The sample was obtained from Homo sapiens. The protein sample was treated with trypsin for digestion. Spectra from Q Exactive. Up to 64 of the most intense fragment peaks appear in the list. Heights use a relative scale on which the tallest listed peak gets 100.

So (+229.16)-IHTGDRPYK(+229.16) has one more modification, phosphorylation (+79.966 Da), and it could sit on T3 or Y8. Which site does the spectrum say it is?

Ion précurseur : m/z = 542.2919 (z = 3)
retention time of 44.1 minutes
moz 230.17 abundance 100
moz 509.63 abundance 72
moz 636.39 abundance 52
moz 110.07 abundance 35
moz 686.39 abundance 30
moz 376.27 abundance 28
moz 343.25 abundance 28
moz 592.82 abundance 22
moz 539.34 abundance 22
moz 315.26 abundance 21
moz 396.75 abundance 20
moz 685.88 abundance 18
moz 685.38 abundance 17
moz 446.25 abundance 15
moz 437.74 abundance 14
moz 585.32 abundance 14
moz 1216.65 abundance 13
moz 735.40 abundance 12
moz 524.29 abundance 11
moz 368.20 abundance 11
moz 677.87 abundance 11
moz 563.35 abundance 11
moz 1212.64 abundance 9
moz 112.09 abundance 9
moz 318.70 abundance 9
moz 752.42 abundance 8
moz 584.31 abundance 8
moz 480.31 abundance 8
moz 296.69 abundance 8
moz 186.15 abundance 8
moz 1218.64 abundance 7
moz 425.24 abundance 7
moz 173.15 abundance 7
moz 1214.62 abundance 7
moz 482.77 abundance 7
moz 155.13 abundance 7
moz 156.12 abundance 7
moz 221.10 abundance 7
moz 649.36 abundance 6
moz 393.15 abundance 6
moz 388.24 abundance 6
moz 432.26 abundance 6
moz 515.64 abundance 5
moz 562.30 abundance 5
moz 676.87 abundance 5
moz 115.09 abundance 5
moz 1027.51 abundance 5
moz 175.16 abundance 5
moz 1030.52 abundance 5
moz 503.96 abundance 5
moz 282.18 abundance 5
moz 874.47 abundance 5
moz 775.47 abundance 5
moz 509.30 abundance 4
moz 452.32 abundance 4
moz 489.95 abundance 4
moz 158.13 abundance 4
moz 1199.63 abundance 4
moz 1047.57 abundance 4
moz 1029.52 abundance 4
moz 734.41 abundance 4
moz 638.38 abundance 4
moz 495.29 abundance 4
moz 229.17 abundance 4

The modified site is T3, giving (+229.16)-IHT(+79.97)GDRPYK(+229.16). The ion evidence from y4++ at 396.75, y2 at 539.34 and y3 at 636.39 matches a modified T3 and not a modification on Y8.

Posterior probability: 0.99
Ions assigned:
- 230.17: whole tag
- 509.63: prec-H3PO4+++
- 636.39: y3
- 110.07: imm H
- 376.27: y1
- 343.25: b1
- 592.82: y8-H3PO4++
- 539.34: y2
- 315.26: a1
- 396.75: y4++
- 446.25: b6-H3PO4++
- 735.40: b5-H3PO4
- 524.29: y7-H3PO4++
- 368.20: b5-H3PO4++
- 563.35: b3-H3PO4
- 112.09: imm R-NH3
- 318.70: y3++
- 480.31: b2
- 482.77: y6++
- 388.24: y4-NH3++
- 282.18: b3-H3PO4++
- 775.47: y4-NH3
- 452.32: a2
- 1047.57: y7-H3PO4